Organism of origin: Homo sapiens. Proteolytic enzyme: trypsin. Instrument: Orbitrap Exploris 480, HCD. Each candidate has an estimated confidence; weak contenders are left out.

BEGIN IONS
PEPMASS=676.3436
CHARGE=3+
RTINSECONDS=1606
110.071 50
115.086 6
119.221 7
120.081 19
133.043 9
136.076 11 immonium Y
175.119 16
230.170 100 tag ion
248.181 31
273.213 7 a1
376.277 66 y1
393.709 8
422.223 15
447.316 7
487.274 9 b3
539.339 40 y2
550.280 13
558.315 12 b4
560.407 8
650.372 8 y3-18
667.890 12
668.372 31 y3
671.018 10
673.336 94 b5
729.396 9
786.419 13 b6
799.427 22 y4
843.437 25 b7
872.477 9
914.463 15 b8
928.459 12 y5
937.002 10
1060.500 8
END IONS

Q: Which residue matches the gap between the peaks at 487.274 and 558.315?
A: Gap 71.041: alanine (A), residue mass 71.037.

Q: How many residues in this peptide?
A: It has 15 residues.

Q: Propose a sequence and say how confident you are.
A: [TMT6plex]-AADADIGANAEMEYK[TMT6plex]
Conf.: 99%

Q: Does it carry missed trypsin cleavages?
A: It has none.

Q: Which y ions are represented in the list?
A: y1, y2, y3, y4 and y5.

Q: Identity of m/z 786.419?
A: The peak at m/z 786.419 is the ion b6, which here means the first 6 residues (AADADI), charge 1+.